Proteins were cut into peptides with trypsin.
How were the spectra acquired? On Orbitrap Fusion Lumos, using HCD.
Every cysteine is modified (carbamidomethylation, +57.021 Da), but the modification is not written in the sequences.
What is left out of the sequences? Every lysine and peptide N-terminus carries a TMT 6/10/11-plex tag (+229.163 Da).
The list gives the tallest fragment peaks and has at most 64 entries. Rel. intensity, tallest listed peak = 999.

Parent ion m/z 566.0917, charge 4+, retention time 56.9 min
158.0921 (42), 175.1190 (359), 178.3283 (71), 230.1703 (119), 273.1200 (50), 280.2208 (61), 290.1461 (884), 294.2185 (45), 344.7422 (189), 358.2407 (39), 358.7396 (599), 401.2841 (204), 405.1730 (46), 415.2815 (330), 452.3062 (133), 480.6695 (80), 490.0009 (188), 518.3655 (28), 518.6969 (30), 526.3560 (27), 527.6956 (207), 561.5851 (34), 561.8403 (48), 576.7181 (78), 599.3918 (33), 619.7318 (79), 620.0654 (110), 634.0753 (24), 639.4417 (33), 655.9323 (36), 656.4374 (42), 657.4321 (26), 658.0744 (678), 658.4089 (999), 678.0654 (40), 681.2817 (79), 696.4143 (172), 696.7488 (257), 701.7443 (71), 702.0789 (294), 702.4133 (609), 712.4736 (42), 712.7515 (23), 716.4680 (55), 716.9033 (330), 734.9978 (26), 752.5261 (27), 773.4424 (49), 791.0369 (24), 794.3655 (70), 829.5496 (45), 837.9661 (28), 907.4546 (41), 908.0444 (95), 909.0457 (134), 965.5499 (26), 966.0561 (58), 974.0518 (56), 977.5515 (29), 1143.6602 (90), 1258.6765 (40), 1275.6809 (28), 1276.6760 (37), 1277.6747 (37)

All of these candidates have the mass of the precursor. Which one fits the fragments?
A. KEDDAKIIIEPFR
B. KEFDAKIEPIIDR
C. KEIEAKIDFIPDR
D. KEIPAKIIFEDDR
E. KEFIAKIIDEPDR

KEIPAKIIFEDDR, candidate D.

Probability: 99%
Annotation: y1-NH3 = 158.0921, y1 = 175.1190, cleaved tag = 230.1703, y2-NH3 = 273.1200, y2 = 290.1461, b1++ = 294.2185, b2++ = 358.7396, y3 = 405.1730, b3++ = 415.2815, b6+++ = 452.3062, b7+++ = 490.0009, int(PAK) = 526.3560, b8+++ = 527.6956, precursor-H2O++++ = 561.5851, precursor-NH3++++ = 561.8403, b9+++ = 576.7181, b10+++ = 619.7318, b10+++ 13C = 620.0654, int(IPAK) = 639.4417, b11+++ = 658.0744, b11+++ 13C = 658.4089, y5 = 681.2817, b12+++ = 696.4143, b12+++ 13C = 696.7488, b2 = 716.4680, y10++ = 716.9033, int(PAKII) = 752.5261, y11++ = 773.4424, b8++ = 791.0369, y6 = 794.3655, b3 = 829.5496, y12++ = 837.9661, y7 = 907.4546